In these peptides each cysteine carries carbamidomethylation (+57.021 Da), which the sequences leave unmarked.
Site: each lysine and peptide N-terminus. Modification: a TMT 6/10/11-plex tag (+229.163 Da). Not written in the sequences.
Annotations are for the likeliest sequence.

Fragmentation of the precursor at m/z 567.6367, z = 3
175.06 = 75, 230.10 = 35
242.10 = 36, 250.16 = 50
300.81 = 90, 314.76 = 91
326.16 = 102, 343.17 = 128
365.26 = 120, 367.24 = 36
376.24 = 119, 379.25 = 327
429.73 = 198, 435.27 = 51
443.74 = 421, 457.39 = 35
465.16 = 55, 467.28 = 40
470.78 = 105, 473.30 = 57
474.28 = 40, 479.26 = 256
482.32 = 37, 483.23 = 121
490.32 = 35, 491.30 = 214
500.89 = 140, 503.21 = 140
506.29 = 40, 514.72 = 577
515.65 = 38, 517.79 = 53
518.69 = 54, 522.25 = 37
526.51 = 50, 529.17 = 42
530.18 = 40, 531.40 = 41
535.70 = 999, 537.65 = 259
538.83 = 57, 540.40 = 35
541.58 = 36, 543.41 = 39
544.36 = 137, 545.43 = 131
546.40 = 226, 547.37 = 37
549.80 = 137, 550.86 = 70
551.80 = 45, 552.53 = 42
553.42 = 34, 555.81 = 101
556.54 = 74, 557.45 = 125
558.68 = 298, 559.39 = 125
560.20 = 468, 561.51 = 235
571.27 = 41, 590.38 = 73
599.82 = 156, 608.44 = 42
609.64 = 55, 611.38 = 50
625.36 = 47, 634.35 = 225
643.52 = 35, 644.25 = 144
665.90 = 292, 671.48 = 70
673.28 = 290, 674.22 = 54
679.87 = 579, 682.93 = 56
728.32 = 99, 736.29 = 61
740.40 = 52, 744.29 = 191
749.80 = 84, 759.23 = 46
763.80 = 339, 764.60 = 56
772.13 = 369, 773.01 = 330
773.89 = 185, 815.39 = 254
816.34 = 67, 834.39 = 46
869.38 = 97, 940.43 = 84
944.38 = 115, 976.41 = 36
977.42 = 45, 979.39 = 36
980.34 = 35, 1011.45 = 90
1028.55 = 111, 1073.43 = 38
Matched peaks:
y1: 175.06
y4: 503.21
y5: 560.20
y6: 673.28
y7: 744.29
y8: 815.39
y9: 944.38
y10: 1073.43
y10^2+: 537.65
b3^2+: 314.76
b4^2+: 379.25
b5^2+: 443.74
b6^2+: 479.26
b7: 1028.55
b7^2+: 514.72
b8^2+: 571.27
b9^2+: 599.82
b11^2+: 728.32
b12^2+: 763.80
y3-NH3: 326.16
b2-NH3: 482.32
b4-NH3: 740.40
b5-NH3: 869.38
y3 or b1: 343.17
y12^2+ or b10^2+: 679.87
y6 M+1: 674.22
y8 M+1: 816.34
Proposed peptide: LREEEAALGCPAR
Probability: 99%
Modified residues: only the fixed ones
Calculated mass: 1699.8878 Da
Backbone bonds with an ion: 9 of 12
Order taken from the database: L1-E3, C10-P11

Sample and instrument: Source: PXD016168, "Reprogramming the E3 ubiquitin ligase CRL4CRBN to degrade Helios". Taxon: Homo sapiens. Digestion of the proteins employed trypsin. Instrument: Orbitrap Fusion Lumos; fragmentation: CID. Fragment m/z values are accurate only to about 0.5.